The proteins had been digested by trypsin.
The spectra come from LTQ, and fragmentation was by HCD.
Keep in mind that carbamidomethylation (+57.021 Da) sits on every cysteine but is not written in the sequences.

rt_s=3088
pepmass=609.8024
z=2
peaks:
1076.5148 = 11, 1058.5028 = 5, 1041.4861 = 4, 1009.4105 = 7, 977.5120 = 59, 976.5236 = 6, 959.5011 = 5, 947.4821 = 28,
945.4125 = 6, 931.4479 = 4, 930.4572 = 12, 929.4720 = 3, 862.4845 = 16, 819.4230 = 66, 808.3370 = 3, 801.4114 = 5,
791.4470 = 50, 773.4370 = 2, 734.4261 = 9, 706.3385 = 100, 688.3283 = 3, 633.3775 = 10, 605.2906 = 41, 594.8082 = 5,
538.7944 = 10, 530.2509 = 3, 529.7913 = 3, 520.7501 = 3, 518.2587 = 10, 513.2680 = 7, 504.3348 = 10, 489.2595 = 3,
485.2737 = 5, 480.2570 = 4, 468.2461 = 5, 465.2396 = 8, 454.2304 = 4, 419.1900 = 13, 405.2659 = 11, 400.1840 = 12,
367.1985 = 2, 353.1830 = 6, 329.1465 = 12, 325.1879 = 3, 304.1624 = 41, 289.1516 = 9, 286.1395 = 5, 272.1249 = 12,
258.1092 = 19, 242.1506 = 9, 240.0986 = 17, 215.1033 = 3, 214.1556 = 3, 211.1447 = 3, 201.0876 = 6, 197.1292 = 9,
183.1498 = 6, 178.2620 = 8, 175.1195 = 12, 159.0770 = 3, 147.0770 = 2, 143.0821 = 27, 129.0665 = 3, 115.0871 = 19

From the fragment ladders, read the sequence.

Converting the precursor at m/z 609.8024 (2+) to neutral mass gives 1217.590 Da.

y ladder from the C-terminus, baseline water + proton = 19.018:
y1 175.1195: +156.1017 = R
y2 304.1624: +129.0429 = E
y3 419.1900: +115.0276 = D
y4 518.2587: +99.0687 = V
y5 605.2906: +87.0319 = S
y6 706.3385: +101.0479 = T
y7 819.4230: +113.0845 = L/I
y8 947.4821: +128.0591 = Q
Whole peptide (MH+) minus the last y ion: 271.12 = a gap (could be D + R, in either order)

b ladder as read from the N-terminus, with a proton (1.007) as the base:
b2 143.0821: +142.0748 = perhaps A + A
b3 272.1249: +129.0428 = E
b4 400.1840: +128.0591 = Q
b5 513.2680: +113.0840 = L/I

Combined: [142.0748]EQLTSVDER. These steps give only the mass of each gap. Leu and Ile weigh the same, so both are written L.

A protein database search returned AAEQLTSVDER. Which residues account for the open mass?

- AA: calculated 142.074, observed 142.0748
Calculated mass 1217.589 Da; observed 1217.590 Da.

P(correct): 99%
Marked peaks:
706.3385 → y6
819.4230 → y7
304.1624 → y2
605.2906 → y5
947.4821 → y8
143.0821 → b2
258.1092 → internal-EQ
115.0871 → a2
240.0986 → internal-EQ-H2O
419.1900 → y3
272.1249 → b3
400.1840 → b4
930.4572 → y8-NH3
329.1465 → internal-AEQ
175.1195 → y1
518.2587 → y4
242.1506 → internal-QL
465.2396 → y8-H2O^2+
513.2680 → b5
201.0876 → internal-AE
485.2737 → a5
801.4114 → y7-H2O
929.4720 → y8-H2O
688.3283 → y6-H2O
215.1033 → internal-VD
214.1556 → internal-QL-CO
530.2509 → y9-NH3^2+